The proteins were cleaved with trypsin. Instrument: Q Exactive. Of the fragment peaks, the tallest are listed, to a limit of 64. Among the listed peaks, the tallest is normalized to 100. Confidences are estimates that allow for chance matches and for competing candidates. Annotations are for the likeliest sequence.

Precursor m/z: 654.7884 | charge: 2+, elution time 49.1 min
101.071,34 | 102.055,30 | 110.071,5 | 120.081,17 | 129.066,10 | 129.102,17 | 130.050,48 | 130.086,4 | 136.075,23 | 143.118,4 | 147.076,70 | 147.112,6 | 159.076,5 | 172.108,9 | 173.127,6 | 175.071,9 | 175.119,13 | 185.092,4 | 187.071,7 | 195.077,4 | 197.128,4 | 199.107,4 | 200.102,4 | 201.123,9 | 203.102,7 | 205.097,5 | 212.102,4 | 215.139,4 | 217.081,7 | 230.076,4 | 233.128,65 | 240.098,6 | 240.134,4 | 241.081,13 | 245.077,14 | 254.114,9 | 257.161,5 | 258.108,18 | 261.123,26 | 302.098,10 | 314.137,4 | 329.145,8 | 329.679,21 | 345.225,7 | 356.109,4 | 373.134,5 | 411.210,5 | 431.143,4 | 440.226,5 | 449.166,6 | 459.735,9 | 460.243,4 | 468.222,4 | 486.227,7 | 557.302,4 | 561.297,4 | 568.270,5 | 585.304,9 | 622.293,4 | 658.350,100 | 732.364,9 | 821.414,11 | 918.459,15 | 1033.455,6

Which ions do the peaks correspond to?
y1 147.076
b2 257.161
b4 486.227
b5 585.304
b6 732.364
b9 1033.455
y1-H2O 129.066
y1-NH3 130.050
y2-H2O 258.108
y3-H2O 373.134
b2-NH3 240.134
b4-H2O 468.222
b5-NH3 568.270
a5 557.302
internal GED 302.098
internal NDV 329.145
internal GEDE 431.143
internal FGED 449.166
Q immonium 101.071
E immonium 102.055
F immonium 120.081

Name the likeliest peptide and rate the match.
1. KQNDVFGEDEQ [secure]

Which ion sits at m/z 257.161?
Assignment for m/z 257.161: b2, i.e. the first 2 residues (KQ), charge 1+.

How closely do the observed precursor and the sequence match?
Expected m/z 654.7888; deviation -0.6 ppm.

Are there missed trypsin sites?
1, after K1.

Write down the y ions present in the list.
y1.